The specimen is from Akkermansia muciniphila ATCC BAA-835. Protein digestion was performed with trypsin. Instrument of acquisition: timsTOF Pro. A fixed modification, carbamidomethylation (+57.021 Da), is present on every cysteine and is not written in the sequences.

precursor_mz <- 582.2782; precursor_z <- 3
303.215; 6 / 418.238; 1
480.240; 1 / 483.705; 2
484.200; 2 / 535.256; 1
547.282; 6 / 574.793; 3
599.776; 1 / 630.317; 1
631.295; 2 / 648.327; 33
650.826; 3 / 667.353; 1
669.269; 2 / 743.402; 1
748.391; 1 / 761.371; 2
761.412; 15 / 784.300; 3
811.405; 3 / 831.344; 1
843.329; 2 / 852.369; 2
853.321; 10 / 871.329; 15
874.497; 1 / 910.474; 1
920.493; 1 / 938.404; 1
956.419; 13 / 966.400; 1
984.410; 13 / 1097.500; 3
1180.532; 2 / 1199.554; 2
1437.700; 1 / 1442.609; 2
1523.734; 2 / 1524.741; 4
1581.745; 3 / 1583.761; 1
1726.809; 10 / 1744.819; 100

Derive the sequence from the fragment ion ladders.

Precursor (3+) at m/z 582.2782: neutral mass 1743.813 Da.

For the y series, read from the C-terminus and start from water plus a proton (19.018):
y2 303.215: +284.197 = perhaps K + R (order unknown)
y3 418.238: +115.023 = D
y4 547.282: +129.044 = E
y5 648.327: +101.045 = T
y6 761.412: +113.085 = L/I
y7 874.497: +113.085 = L/I
y 1437.700: +563.203 = residues not identified by this step
y 1524.741: +87.041 = S
y 1581.745: +57.004 = G
MH+ - last y ion: 163.08 = Y

The b ions, taken from the N-terminus, build up from a proton (1.007):
b 669.269: +668.262 = residues not identified by this step
b 784.300: +115.031 = D
b 871.329: +87.029 = S
b 984.410: +113.081 = L/I
b 1097.500: +113.090 = L/I
b 1442.609: +345.109 = residues not identified by this step
From the final b ion to the whole peptide (MH+ minus water): 284.20 = perhaps K + R (order unknown)

The complement of y 1437.700 lies 361.14 from b 669.269: residues not identified by this step

These singly charged ions give only part of the sequence: YGS[361.14 Da]DSLLTED[284.197 Da]. L is written for L/I.

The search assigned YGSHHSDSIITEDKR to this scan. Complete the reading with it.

HHS weighs 361.150, for the gap of 361.14.
KR weighs 284.196, for the gap of 284.197.
Its calculated mass is 1743.818 Da, and the precursor gives 1743.813.

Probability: 99%
Ion assignments: {"y2": 303.215, "y3": 418.238, "b9-18^2": 483.705, "y4": 547.282, "b11^2": 599.776, "y5-18": 630.317, "y5-17": 631.295, "y5": 648.327, "y11^2": 650.826, "b6": 669.269, "y6-18": 743.402, "y6": 761.412, "b7": 784.300, "a8": 843.329, "b8-18": 853.321, "b8": 871.329, "y7": 874.497, "a9": 956.419, "b9-18": 966.400, "b9": 984.410, "b10": 1097.500, "b11-18": 1180.532, "y12": 1437.700, "b13": 1442.609, "y13": 1524.741, "y14": 1581.745, "precursor": 1744.819}